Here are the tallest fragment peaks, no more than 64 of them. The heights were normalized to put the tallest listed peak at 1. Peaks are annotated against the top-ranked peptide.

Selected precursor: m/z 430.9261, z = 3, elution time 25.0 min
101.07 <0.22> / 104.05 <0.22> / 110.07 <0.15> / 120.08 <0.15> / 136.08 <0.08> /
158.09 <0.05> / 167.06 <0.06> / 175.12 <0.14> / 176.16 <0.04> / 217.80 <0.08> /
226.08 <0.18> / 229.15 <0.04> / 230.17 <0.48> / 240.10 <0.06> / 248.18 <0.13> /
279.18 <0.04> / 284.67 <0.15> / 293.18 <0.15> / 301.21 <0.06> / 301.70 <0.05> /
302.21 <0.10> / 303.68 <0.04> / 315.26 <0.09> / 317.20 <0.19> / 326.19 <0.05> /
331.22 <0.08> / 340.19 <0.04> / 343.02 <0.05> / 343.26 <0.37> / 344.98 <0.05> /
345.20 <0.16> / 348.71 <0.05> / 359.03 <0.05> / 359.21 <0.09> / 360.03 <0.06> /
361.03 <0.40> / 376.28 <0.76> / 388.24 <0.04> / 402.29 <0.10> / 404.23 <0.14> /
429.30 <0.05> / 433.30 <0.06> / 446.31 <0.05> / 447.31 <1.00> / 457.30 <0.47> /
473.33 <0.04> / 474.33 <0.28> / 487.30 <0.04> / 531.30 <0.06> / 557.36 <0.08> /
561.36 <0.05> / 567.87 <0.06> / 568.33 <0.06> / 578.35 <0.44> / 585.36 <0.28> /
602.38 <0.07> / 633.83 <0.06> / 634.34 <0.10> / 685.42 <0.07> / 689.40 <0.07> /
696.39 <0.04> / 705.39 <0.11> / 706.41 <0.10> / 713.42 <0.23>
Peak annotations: [(101.07, "imm Q"), (104.05, "imm M"), (230.17, "tag ion"), (315.26, "a1"), (343.26, "b1"), (345.20, "y4-17^2"), (376.28, "y1"), (429.30, "a2"), (447.31, "y2"), (457.30, "b2"), (557.36, "a3"), (568.33, "b3-17"), (578.35, "y3"), (585.36, "b3"), (685.42, "a4"), (696.39, "b4-17"), (713.42, "b4")]
Proposed peptides:
1. [TMT6plex]-LNQQMAK[TMT6plex] (0.99)
Modified residues: a TMT 6/10/11-plex tag on the N-terminus and a TMT 6/10/11-plex tag on K7 | Monoisotopic mass: 1289.7531 Da | Precursor error: +2.6 ppm | Intensity explained: 54% | Bonds covered: 6 of 6 | Order not fixed by the main ion series: none

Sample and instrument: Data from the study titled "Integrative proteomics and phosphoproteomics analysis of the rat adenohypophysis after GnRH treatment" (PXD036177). Sample from Rattus norvegicus. Conditions of this sample: material: adenohypophysis; multiplexed conditions: negative control and GnRH (gonadorelin) treated. For digestion, trypsin was used. Fragmentation by HCD; spectra measured on Q Exactive HF.